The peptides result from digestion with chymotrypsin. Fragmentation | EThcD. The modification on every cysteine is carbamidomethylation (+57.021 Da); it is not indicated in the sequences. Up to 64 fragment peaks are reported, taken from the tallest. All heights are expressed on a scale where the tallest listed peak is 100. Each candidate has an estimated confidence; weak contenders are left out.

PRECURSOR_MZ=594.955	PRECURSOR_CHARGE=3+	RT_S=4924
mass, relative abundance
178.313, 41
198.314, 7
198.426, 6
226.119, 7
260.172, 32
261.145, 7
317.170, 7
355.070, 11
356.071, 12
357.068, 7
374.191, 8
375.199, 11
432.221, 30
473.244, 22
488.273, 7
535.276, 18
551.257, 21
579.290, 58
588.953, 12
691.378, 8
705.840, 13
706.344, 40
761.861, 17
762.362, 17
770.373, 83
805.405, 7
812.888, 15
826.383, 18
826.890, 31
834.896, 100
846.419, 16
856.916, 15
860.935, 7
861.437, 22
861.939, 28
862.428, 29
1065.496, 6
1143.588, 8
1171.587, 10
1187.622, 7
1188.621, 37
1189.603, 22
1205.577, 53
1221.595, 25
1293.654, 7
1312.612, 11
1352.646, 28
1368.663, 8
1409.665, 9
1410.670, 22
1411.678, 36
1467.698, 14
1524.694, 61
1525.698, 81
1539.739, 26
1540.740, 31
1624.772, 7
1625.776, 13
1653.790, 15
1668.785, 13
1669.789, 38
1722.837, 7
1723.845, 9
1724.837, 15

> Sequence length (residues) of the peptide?
Number of residues: 15.

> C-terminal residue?
The residue is leucine or isoleucine (L/I).

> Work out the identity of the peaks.
mz,ion
226.119,b(2)-17
260.172,c(2)
261.145,y(2)
374.191,z(3)+1
375.199,c(3)
432.221,c(4)
488.273,y(4)
579.290,c(5)
588.953,precursor-18^3
706.344,y(6)
761.861,b(13)^2
762.362,b(13)^2 isotope
770.373,c(13)^2
826.383,b(14)^2
826.890,z(14)^2
1065.496,y(9)
1205.577,z(10)
1221.595,y(10)
1312.612,c(11)
1352.646,z(11)
1368.663,y(11)
1409.665,z(12)
1410.670,z(12)+1
1411.678,c(12)
1524.694,z(13)
1525.698,z(13)+1
1539.739,c(13)
1540.740,c(13) isotope
1653.790,z(14)+1

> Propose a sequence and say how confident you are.
NKDGFRDFPAM[Oxidation]VQEL 0.95

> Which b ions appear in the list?
b13 and b14.

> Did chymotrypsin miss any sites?
Missed after F5; count 1.